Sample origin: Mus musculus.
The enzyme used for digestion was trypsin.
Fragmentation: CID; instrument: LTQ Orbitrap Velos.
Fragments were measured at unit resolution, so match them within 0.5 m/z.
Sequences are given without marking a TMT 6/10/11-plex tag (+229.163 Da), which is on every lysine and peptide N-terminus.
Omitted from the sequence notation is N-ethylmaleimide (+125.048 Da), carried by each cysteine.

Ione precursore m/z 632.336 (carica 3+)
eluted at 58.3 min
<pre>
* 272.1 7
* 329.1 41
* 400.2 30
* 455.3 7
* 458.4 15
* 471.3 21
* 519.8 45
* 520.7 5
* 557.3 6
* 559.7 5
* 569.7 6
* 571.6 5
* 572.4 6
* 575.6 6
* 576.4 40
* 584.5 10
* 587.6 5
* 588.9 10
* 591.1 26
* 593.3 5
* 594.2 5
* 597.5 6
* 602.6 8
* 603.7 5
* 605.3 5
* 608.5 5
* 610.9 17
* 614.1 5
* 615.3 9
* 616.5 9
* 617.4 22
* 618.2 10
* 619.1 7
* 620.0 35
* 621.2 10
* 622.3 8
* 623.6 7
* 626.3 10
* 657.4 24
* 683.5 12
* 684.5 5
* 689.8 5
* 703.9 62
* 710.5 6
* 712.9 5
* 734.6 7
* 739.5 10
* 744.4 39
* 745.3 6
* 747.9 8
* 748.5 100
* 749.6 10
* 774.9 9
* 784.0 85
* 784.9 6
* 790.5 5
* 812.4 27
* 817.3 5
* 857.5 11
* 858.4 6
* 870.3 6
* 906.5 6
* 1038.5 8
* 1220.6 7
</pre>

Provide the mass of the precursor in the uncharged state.
Evaluating 3 × (m/z − 1.00728) gives 1893.986 Da.

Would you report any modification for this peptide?
No reportable modification.

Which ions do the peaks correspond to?
y2 272.1, y3 329.1, y4 400.2, b2 458.4, y5 471.3, b8 2+ 519.8, b9 2+ 576.4, b10-H2O 2+ 610.9, b10 2+ 620.0, y6 657.4, b5 683.5, b5 iso1 684.5, b11-H2O 2+ 703.9, b11 2+ 712.9, b12-H2O 2+ 739.5, y7 744.4, y7 iso1 745.3, b12 2+ 748.5, b13-H2O 2+ 774.9, b13 2+ 784.0, b14 2+ 812.4, y8 857.5, y8 iso1 858.4, b8 1038.5, b10-H2O 1220.6

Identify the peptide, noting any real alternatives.
1) EVPAGPEELSWAAGPR 99%

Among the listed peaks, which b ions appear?
b2, b5, b8, b9, b10, b11, b12, b13 and b14.

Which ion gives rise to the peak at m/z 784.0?
Peak m/z 784.0 -> b13 2+: the first 13 residues (EVPAGPEELSWAA), charge 2+.